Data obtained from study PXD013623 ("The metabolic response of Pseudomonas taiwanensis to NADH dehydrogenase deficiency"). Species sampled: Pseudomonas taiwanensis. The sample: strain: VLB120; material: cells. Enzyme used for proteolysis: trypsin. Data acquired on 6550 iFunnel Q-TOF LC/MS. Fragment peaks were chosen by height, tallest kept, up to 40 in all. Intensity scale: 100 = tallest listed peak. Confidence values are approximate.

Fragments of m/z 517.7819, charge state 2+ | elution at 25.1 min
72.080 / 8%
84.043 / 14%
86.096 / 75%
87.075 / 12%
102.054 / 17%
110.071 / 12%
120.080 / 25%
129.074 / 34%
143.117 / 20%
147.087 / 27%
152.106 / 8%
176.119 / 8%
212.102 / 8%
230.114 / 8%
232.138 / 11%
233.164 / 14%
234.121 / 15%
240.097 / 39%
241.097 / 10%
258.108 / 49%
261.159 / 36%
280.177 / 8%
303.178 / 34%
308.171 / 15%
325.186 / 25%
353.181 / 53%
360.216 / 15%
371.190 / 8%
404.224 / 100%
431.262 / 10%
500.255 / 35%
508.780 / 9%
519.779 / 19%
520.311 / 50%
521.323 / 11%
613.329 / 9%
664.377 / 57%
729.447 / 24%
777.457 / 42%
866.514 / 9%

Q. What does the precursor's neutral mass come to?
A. 1033.549 Da, i.e. (m/z − 1.00728) × 2.

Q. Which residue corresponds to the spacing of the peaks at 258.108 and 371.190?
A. A gap of 113.082 fits leucine or isoleucine (L/I), residue mass 113.084.

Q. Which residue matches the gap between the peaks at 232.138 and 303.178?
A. A gap of 71.040 fits alanine (A), residue mass 71.037.

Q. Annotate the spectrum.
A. 232.138 is y2, 303.178 is y3, 404.224 is y4, 664.377 is y6, 777.457 is y7, 258.108 is b2, 371.190 is b3, 240.097 is b2-H2O, 353.181 is b3-H2O, 500.255 is b4-H2O, 613.329 is b5-H2O, 102.054 is a1, 230.114 is a2, 508.780 is precursor-H2O^2, 233.164 is internal LF-CO, 261.159 is internal LF, 84.043 is immonium E-H2O, 86.096 is immonium L/I, 120.080 is immonium F

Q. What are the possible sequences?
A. {"EQLFLTAGR": 0.99}

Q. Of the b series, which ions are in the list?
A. b2 and b3.